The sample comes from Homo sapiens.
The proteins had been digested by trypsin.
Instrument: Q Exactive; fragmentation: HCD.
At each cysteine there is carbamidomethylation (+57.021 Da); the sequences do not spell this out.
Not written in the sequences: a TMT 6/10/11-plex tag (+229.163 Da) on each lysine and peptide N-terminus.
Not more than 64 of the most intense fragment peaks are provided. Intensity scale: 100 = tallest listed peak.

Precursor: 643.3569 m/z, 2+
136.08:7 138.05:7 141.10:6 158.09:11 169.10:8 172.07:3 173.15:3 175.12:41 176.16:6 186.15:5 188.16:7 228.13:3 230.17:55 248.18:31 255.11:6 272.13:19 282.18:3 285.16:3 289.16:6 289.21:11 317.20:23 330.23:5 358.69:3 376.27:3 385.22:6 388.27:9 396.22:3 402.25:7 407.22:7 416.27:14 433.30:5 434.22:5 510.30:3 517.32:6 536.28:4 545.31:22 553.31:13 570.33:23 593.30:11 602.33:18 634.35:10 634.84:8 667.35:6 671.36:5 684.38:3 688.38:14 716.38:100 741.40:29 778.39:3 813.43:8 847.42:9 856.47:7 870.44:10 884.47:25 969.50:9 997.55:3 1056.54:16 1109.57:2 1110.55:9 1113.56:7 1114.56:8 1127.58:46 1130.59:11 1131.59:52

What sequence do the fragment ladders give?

Converting the precursor at m/z 643.3569 (2+) to neutral mass gives 1284.699 Da.

Beginning at water plus a proton (19.018), read the y ions from the C-terminus:
y1 175.12: +156.10 = R
y2 289.16: +114.04 = N
y3 402.25: +113.09 = L/I
y5 570.33: +168.08 = perhaps A + P (order unknown)
y6 684.38: +114.05 = N
y7 741.40: +57.02 = G
y8 870.44: +129.04 = E
y9 969.50: +99.06 = V
From the end of the y ladder to the whole peptide (MH+): 316.21 = S with the terminal +229.16

We read the b series from the N-terminus, starting from a proton (1.007):
b1 317.20: +316.19 = S with the terminal +229.16
b2 416.27: +99.07 = V
b3 545.31: +129.04 = E
b4 602.33: +57.02 = G
b5 716.38: +114.05 = N
b6 813.43: +97.05 = P
b7 884.47: +71.04 = A
b8 997.55: +113.08 = L/I
From the last b ion to the whole peptide (MH+, less water): 270.15 = perhaps N + R (order unknown)

The peptide comes out as SVEGNPALNR, calculated mass 1284.699 Da. These steps cannot tell L from I.

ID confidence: confident
Marked peaks: 141.10 PA-CO internal | 158.09 y1-NH3 | 169.10 PA internal | 172.07 GN internal | 175.12 y1 | 228.13 LN internal | 230.17 intact tag | 272.13 y2-NH3 | 282.18 PAL internal | 289.16 y2 | 289.21 a1 | 317.20 b1 | 385.22 y3-NH3 | 388.27 a2 | 396.22 NPAL internal | 402.25 y3 | 416.27 b2 | 517.32 a3 | 545.31 b3 | 553.31 y5-NH3 | 570.33 y5 | 602.33 b4 | 634.35 p-H2O++ | 634.84 p-NH3++ | 667.35 y6-NH3 | 684.38 y6 | 688.38 a5 | 716.38 b5 | 741.40 y7 | 813.43 b6 | 856.47 a7 | 870.44 y8 | 884.47 b7 | 969.50 y9 | 997.55 b8